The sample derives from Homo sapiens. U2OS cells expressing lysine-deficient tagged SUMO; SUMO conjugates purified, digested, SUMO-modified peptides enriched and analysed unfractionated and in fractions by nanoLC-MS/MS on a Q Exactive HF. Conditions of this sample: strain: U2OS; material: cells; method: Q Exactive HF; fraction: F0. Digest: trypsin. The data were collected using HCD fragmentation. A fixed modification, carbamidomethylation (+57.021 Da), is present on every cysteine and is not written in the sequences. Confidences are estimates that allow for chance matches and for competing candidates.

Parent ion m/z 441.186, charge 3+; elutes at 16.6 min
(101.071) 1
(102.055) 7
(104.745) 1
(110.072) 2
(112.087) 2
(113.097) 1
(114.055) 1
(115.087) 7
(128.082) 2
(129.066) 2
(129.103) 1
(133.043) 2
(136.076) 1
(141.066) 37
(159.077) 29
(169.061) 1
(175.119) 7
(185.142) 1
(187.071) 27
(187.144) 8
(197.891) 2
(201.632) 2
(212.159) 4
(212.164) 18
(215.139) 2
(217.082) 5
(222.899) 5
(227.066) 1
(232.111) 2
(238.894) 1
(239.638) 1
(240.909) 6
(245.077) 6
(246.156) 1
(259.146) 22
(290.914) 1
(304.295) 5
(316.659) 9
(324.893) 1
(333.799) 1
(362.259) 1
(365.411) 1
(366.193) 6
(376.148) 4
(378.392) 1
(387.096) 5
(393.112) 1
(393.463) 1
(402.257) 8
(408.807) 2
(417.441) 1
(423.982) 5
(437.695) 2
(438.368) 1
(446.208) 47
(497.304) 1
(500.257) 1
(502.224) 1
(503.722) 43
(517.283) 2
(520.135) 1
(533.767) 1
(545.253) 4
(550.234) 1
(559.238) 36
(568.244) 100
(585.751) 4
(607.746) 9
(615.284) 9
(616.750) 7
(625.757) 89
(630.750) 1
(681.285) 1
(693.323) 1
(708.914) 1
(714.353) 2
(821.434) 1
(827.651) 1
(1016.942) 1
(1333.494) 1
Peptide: ADEDCVDDRAR 0.99
Modifications: only the fixed ones
Formula: C49H80N18O23S
Theoretical neutral mass: 1320.5364 Da
Organism: Homo sapiens
Residues the ladder does not order: none
Annotation: 568.244 = y_9^2+ | 625.757 = y_10^2+ | 446.208 = y_7^2+ | 503.722 = y_8^2+ | 559.238 = y_9-H2O^2+ | 159.077 = a_2 | 187.071 = b_2 | 259.146 = y_4^2+ | 615.284 = y_5-NH3 | 316.659 = y_5^2+ | 402.257 = y_3 | 102.055 = imm(E) | 175.119 = y_1 | 616.750 = y_10-H2O^2+ | 366.193 = y_6^2+ | 245.077 = internal-DE | 217.082 = internal-DE-CO | 517.283 = y_4 | 437.695 = y_7-NH3^2+ | 201.632 = y_3^2+ | 133.043 = imm(C(cam)) | 714.353 = y_6-NH3 | 112.087 = imm(R-NH3) | 246.156 = y_2 | 500.257 = y_4-NH3 | 520.135 = internal-DEDC | 169.061 = b_2-H2O | 227.066 = internal-DE-H2O